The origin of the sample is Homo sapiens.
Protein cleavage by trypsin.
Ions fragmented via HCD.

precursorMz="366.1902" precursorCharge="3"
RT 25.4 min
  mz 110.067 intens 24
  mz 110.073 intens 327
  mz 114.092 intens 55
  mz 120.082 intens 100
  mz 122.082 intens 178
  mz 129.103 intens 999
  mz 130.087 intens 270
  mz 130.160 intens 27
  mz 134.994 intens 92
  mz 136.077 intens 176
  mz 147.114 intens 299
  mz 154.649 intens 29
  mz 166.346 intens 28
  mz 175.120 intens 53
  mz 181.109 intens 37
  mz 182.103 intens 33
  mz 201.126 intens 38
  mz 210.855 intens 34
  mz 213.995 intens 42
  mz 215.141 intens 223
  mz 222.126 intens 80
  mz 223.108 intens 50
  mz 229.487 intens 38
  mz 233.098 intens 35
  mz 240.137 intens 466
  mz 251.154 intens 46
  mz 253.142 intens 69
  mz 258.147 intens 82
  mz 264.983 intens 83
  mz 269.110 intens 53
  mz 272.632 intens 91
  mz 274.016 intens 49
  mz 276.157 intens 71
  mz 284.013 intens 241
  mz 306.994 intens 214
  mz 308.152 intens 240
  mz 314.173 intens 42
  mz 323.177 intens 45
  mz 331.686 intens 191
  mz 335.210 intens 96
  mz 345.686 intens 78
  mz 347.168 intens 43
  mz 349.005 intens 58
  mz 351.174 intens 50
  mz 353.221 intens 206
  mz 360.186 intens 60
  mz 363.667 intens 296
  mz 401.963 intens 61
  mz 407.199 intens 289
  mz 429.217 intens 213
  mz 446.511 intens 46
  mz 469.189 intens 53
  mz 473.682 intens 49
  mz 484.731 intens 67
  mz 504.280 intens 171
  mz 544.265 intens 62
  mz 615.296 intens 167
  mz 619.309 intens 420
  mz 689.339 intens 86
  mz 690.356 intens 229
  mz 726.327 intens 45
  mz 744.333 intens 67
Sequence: [-17.0265]-QKLEAHMEK [99%]
PTMs: cyclisation to pyroglutamate on the N-terminus
Explained intensity: 60%
From protein: Protein Hook homolog 1 (HOOK1, Q9UJC3)
Location: 548-556
Protein's organism: Homo sapiens
Neutral mass: 1095.549 Da
Fragment matches:
129.10 y1-H2O
240.14 b2
110.07 imm. H
147.11 y1
363.67 y6-H2O²⁺
407.20 y3
130.09 y1-NH3
308.15 y5²⁺
690.36 b6
429.22 y7²⁺
353.22 b3
615.30 y5
335.21 b3-H2O
272.63 y4²⁺
258.15 y2-H2O
222.13 b2-H2O
345.69 b6²⁺
276.16 y2
744.33 y6
544.27 y4
360.19 p-H2O³⁺
469.19 int EAHM
269.11 int HM
223.11 b2-NH3
726.33 y6-H2O
314.17 int LEA